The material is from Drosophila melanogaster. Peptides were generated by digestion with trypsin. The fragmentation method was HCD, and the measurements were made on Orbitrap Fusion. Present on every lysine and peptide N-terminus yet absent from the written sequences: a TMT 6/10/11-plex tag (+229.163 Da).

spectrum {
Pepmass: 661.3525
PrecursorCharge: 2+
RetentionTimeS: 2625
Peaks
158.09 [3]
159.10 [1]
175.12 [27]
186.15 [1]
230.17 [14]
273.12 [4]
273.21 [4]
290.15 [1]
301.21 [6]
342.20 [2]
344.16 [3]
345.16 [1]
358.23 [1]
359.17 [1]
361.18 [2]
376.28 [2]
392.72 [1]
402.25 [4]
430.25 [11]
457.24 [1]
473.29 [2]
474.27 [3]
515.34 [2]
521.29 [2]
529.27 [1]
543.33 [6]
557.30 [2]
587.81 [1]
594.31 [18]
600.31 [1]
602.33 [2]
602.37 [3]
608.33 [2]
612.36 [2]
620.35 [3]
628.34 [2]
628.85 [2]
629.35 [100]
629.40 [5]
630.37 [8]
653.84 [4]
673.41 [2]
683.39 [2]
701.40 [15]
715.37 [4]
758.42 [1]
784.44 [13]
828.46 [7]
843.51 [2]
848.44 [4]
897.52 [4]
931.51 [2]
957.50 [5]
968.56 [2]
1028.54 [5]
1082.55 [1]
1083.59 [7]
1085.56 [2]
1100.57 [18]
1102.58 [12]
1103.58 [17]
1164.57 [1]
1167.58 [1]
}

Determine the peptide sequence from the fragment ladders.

The neutral mass of the precursor (m/z 661.3525, 2+) is 1320.690 Da.

The y ions, taken from the C-terminus, build up from water plus a proton (19.018):
y1 175.12: +156.10 = R
y2 290.15: +115.03 = D
y3 361.18: +71.03 = A
y4 474.27: +113.09 = L/I
Last y ion to whole peptide (MH+): 847.43 = a gap (residues unknown)

b series read N-terminus first; origin at a proton (1.007):
b1 301.21: +300.20 = A with the terminal +229.16
b2 430.25: +129.04 = E
b3 543.33: +113.08 = L/I
b4 630.37: +87.04 = S
b5 701.40: +71.03 = A
b6 848.44: +147.04 = M(+15.99)

Sequence matched: AELSAM[Oxidation]LADR (theoretical mass 1320.691 Da). Caveat: nothing in these steps tells L from I.

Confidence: confident
Peak identities:
m/z 175.12: y1
m/z 290.15: y2
m/z 361.18: y3
m/z 474.27: y4
m/z 301.21: b1
m/z 430.25: b2
m/z 543.33: b3
m/z 630.37: b4
m/z 701.40: b5
m/z 848.44: b6
m/z 158.09: y1-17
m/z 273.12: y2-17
m/z 344.16: y3-17
m/z 457.24: y4-17
m/z 557.30: y5-64
m/z 628.34: y6-64
m/z 715.37: y7-64
m/z 828.46: y8-64
m/z 957.50: y9-64
m/z 612.36: b4-18
m/z 683.39: b5-18
m/z 784.44: b6-64
m/z 897.52: b7-64
m/z 968.56: b8-64
m/z 1083.59: b9-64
m/z 273.21: a1
m/z 402.25: a2
m/z 515.34: a3
m/z 602.37: a4
m/z 673.41: a5
m/z 629.35: prec-64(2+)
m/z 230.17: whole tag